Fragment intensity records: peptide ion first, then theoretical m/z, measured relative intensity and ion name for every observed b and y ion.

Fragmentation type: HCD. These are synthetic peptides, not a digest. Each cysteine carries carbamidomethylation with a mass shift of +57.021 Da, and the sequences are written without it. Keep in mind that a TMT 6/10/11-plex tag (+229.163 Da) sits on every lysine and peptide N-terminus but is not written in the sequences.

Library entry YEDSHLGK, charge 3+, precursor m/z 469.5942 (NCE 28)
342.2237;16 = y4++ | 376.2757;28 = y1+ | 385.7397;20 = y5++ | 431.2007;38 = b5++ |
433.2972;100 = y2+ | 443.2532;4 = y6++ | 487.7427;12 = b6++ | 516.2534;2 = b7++ |
522.2761;10 = b2+ | 546.3813;100 = y3+ | 637.3031;49 = b3+ | 683.4402;2 = y4+ |
724.3351;39 = b4+ | 861.3940;1 = b5+

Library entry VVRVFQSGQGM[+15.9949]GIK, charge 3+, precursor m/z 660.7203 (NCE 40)
292.7077;20 = b3++ | 329.2386;26 = b1+ | 342.2419;2 = b4++ | 376.2757;100 = y1+ |
415.7761;6 = b5++ | 428.3070;16 = b2+ | 479.8054;10 = b6++ | 489.3598;18 = y2+ |
523.3214;7 = b7++ | 546.3813;80 = y3+ | 551.8322;14 = b8++ | 584.4081;7 = b3+ |
615.8615;25 = b9++ | 644.3722;28 = b10++ | 683.4766;2 = b4+ | 693.4167;2 = y4+ |
717.8899;2 = b11++ | 746.4006;3 = b12++ | 750.4381;5 = y5+ | 830.5450;9 = b5+ |
1022.5502;1 = y8+ | 1045.6356;7 = b7+ | 1102.6571;12 = b8+ | 1230.7156;8 = b9+ |
1287.7371;7 = b10+ | 1604.8781;12 = b13+

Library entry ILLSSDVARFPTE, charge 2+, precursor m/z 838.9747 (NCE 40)
148.0604;2 = y1+ | 249.1081;15 = y2+ | 343.2543;100 = b1+ | 346.1609;34 = y3+ |
456.3383;60 = b2+ | 493.2293;11 = y4+ | 569.4224;29 = b3+ | 592.8636;20 = b9++ |
649.3304;5 = y5+ | 656.4544;12 = b4+ | 666.3979;2 = b10++ | 720.3675;6 = y6+ |
743.4865;4 = b5+ | 765.4481;1 = b12++ | 819.4359;43 = y7+ | 858.5134;43 = b6+ |
934.4629;3 = y8+ | 957.5818;8 = b7+ | 1021.4949;4 = y9+ | 1028.6189;6 = b8+ |
1108.5270;13 = y10+ | 1221.6110;11 = y11+ | 1334.6951;14 = y12+

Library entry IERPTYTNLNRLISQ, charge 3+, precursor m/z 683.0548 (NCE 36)
147.0764;48 = y1+ | 234.1084;100 = y2+ | 314.7026;56 = b3++ | 343.2543;23 = b1+ |
347.1925;4 = y3+ | 413.7528;8 = b5++ | 460.2766;2 = y4+ | 472.2969;25 = b2+ |
495.2845;13 = b6++ | 545.8083;13 = b7++ | 602.8298;65 = b8++ | 616.3777;10 = y5+ |
659.3718;46 = b9++ | 716.3933;33 = b10++ | 730.4206;27 = y6+ | 788.4337;15 = y13++ |
794.4438;8 = b11++ | 826.4984;4 = b5+ | 843.5047;31 = y7+ | 850.9859;8 = b12++ |
852.9550;13 = y14++ | 907.5280;8 = b13++ | 951.0439;4 = b14++ | 957.5476;23 = y8+ |
1058.5953;25 = y9+ | 1204.6523;6 = b8+ | 1221.6586;10 = y10+ | 1322.7063;2 = y11+ |
1419.7590;21 = y12+